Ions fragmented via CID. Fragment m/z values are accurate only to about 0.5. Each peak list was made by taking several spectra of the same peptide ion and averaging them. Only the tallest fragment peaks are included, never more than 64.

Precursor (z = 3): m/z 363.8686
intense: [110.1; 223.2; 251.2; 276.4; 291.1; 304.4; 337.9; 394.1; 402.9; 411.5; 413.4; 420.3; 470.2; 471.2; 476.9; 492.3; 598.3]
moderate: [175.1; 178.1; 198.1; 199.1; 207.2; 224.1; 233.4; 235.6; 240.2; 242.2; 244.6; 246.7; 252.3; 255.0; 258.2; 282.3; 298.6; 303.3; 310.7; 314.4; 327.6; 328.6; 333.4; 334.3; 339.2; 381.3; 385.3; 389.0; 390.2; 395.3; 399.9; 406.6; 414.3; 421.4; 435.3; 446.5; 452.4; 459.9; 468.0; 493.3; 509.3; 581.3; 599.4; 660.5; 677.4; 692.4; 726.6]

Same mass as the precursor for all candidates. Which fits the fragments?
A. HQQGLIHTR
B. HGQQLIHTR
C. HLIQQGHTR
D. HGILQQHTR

C

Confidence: high, 99%
Assignments: 110.1 [immonium H], 175.1 [y_1], 223.2 [a_2], 235.6 [y_4++], 246.7 [b_4++], 251.2 [b_2], 258.2 [y_2-H2O], 276.4 [y_2], 310.7 [b_5++], 339.2 [b_6++], 413.4 [y_3], 414.3 [y_3 13C], 420.3 [y_7++], 470.2 [y_4], 471.2 [y_4 13C], 476.9 [y_8++], 492.3 [b_4], 493.3 [b_4 13C], 598.3 [y_5], 599.4 [y_5 13C], 677.4 [b_6]